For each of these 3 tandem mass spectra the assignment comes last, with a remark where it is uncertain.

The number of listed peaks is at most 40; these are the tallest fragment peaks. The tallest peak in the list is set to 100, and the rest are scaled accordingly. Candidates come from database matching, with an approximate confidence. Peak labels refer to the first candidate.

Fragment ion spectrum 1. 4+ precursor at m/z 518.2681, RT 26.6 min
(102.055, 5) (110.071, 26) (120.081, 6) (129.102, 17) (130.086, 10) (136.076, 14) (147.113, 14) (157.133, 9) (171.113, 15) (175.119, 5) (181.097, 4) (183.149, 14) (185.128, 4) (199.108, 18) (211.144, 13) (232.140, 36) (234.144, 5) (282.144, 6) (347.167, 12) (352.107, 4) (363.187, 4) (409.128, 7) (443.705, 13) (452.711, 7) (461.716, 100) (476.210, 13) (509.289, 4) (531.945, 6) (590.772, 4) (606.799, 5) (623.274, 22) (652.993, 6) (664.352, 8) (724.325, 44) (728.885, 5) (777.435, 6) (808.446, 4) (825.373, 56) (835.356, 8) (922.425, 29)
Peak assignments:
H immonium 110.071
y1-H2O 129.102
y1 147.113
Y immonium 136.076
y1-NH3 130.086
a2 157.133
y6 664.352
y14^3+ 531.945
y7 777.435
y17^3+ 652.993
y13^2+ 728.885
E immonium 102.055
b2 185.128
y3 363.187
Best candidate: LAEYHAK(+42.01)ATEHLSTLSEK (outside chance, 35%)

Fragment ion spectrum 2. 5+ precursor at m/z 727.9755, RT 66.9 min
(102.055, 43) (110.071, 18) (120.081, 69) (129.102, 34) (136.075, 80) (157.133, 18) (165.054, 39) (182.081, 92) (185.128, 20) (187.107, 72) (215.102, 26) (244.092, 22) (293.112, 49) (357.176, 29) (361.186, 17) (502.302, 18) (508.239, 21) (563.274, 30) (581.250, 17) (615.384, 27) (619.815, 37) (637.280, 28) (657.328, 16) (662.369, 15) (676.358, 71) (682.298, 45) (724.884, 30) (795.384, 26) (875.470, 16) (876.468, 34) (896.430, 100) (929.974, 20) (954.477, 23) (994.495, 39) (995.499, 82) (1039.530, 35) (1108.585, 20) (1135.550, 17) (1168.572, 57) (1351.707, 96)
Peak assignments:
y7 896.430
b12 1351.707
y8 995.499
b12^2+ 676.358
F immonium 120.081
y5 682.298
E immonium 102.055
b18^2+ 994.495
b11^2+ 619.815
b10^2+ 563.274
b13^2+ 724.884
internal LNE 357.176
internal PPPSEE 637.280
y6 795.384
internal NE 244.092
internal PPPSE 508.239
y9 1108.585
b17^2+ 929.974
internal LA 185.128
H immonium 110.071
internal LA-CO 157.133
y4 581.250
Best candidate: SGNTFRPEVHLLPPPSEELALNELVTLTC(+119.00)LAR (outside chance, 35%)

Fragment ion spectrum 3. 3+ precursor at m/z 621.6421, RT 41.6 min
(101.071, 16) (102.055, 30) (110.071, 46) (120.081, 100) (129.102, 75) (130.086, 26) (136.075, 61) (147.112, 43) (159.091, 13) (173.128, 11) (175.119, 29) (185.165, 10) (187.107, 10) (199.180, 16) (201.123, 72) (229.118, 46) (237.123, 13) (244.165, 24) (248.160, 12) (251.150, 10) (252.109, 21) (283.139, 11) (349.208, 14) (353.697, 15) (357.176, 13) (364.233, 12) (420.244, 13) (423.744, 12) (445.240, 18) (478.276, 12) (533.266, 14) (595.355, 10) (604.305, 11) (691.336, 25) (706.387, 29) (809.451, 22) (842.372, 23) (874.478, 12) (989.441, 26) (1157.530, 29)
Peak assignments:
F immonium 120.081
y1-H2O 129.102
a2 201.123
H immonium 110.071
b2 229.118
y1 147.112
E immonium 102.055
y10 1157.530
b6 706.387
y8 989.441
y1-NH3 130.086
y7 842.372
internal HN 252.109
b6^2+ 353.697
y3 349.208
y4 420.244
b8 874.478
y2 248.160
internal LLHN 478.276
internal LLH 364.233
internal NPA 283.139
internal LH 251.150
Best candidate: VELLHNPAFC(+119.00)SLATTK (probable, 85%)
Modifications: cysteinylation on C10; Formula: C81H131N21O25S2; Calculated monoisotopic mass: 1861.9066 Da; Intensity explained: 67%

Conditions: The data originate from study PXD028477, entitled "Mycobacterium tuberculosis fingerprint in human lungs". Species in the dataset: Homo sapiens and Mycobacterium tuberculosis H37Rv. Sample conditions: material: exhaled breath condensate; extract: total protein, trypsin digest. Cleavage enzyme: trypsin. Instrument = Q Exactive HF-X.